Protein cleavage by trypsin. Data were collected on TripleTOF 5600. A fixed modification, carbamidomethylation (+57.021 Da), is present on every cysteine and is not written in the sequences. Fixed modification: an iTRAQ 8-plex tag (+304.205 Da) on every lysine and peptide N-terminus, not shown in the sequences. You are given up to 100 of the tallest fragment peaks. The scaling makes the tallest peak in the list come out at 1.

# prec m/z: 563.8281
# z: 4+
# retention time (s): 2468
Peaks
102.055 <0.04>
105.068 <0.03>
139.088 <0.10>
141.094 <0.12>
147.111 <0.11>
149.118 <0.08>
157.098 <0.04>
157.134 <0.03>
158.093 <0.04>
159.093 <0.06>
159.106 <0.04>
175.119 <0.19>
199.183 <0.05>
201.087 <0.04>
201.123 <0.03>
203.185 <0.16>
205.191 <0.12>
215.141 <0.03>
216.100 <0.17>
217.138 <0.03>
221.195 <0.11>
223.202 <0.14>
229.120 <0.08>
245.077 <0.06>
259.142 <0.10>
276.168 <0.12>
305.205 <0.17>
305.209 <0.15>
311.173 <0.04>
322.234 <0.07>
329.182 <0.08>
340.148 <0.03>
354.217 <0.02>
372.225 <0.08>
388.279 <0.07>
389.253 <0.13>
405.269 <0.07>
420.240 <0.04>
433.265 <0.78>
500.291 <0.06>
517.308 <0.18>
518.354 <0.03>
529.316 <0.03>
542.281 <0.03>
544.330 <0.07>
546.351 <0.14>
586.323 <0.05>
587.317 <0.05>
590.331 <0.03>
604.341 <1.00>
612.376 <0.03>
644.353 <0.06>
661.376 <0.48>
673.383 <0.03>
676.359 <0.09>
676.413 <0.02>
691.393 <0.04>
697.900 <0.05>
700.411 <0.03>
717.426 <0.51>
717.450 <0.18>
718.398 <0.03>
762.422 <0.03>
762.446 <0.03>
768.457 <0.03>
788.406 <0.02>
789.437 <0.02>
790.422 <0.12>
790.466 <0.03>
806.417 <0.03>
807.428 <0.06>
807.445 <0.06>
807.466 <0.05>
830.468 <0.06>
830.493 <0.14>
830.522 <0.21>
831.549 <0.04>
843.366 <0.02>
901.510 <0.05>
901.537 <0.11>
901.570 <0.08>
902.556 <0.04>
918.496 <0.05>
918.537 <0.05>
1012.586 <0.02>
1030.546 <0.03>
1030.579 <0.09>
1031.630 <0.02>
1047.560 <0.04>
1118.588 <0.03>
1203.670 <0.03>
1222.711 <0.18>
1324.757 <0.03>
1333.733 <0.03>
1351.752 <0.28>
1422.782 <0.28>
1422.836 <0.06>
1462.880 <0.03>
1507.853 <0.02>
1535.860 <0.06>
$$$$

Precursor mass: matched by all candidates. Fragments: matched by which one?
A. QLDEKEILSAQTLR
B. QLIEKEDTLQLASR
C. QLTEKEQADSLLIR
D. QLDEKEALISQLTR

The answer is D, QLDEKEALISQLTR.

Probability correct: 0.99
Peak assignments: {"E immonium": 102.055, "y1-NH3": 158.093, "y1": 175.119, "int(EA)": 201.087, "int(IS)": 201.123, "int(DE)": 245.077, "y2-NH3": 259.142, "y2": 276.168, "cleaved tag": 305.209, "int(ISQ)": 329.182, "y3-NH3": 372.225, "y3": 389.253, "a1": 405.269, "b1": 433.265, "y4-NH3": 500.291, "y4": 517.308, "a2": 518.354, "b2-NH3": 529.316, "b2": 546.351, "y5-H2O": 586.323, "y5-NH3": 587.317, "y5": 604.341, "b3-NH3": 644.353, "b3": 661.376, "int(EKE)": 691.393, "y6-NH3": 700.411, "y6": 717.426, "a4": 762.422, "b8^2+": 768.457, "b4": 790.422, "int(DEKE)": 806.417, "y7": 830.522, "y13-H2O^2+": 901.510, "y8": 901.537, "y9-H2O": 1012.586, "y9": 1030.579, "b5": 1222.711, "b6-H2O": 1333.733, "b6": 1351.752, "b7": 1422.782, "y10": 1462.880, "b8": 1535.860}